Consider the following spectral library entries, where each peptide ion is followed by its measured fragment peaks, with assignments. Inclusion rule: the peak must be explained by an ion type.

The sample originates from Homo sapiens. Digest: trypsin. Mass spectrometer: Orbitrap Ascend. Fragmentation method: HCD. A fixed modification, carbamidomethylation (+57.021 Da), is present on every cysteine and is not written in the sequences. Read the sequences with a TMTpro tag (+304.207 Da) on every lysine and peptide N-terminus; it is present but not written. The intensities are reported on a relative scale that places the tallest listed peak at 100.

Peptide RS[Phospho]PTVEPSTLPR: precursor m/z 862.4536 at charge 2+
175.119 1 y1
255.145 3 y2-NH3
272.171 3 y2
461.315 3 b1
530.337 13 b2-H3PO4
652.377 1 y6-H2O
670.388 13 y6
799.428 2 y7
813.467 100 precursor-H3PO4²⁺
853.451 5 precursor-H2O²⁺
898.498 1 y8
956.549 3 b6-H3PO4
1054.523 3 b6
1078.588 1 y10-H2O
1096.598 20 y10
1165.620 3 y11-H3PO4
1354.767 1 b10-H3PO4
Confidence: high, 99%

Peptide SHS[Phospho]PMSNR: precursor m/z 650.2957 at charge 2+
175.119 4 y1
289.162 1 y2
376.194 2 y3
392.246 3 b1
529.305 2 b2
587.260 2 y5-NH3
598.327 14 b3-H3PO4
601.307 100 precursor-H3PO4²⁺
604.287 22 y5
641.290 2 precursor-H2O²⁺
673.309 2 y6-H3PO4
810.368 3 y7-H3PO4
1027.494 1 b7-H3PO4
Confidence: high, 99%

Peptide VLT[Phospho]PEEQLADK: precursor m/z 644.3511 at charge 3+
199.107 8 PE-CO internal
214.155 6 QL-CO internal
227.102 14 PE internal
240.098 15 EQ-H2O internal
242.150 5 QL internal
258.108 8 EQ internal
305.214 5 tag ion
338.134 3 PEE-H2O internal
356.145 12 PEE internal
376.288 6 a1
404.283 25 b1
430.762 7 y5-H2O²⁺
451.320 44 y1
484.203 8 PEEQ internal
517.367 27 b2
548.337 3 y2-H2O
566.347 73 y2
600.404 90 b3-H3PO4
619.374 3 y3-H2O
637.384 100 y3
698.382 6 b3
750.468 33 y4
826.500 13 b5-H3PO4
861.500 5 y5-NH3
878.526 5 y5
896.481 3 a5
924.476 24 b5
955.541 15 b6-H3PO4
1053.518 25 b6
1083.601 6 b7-H3PO4
1181.578 8 b7
Confidence: high, 99%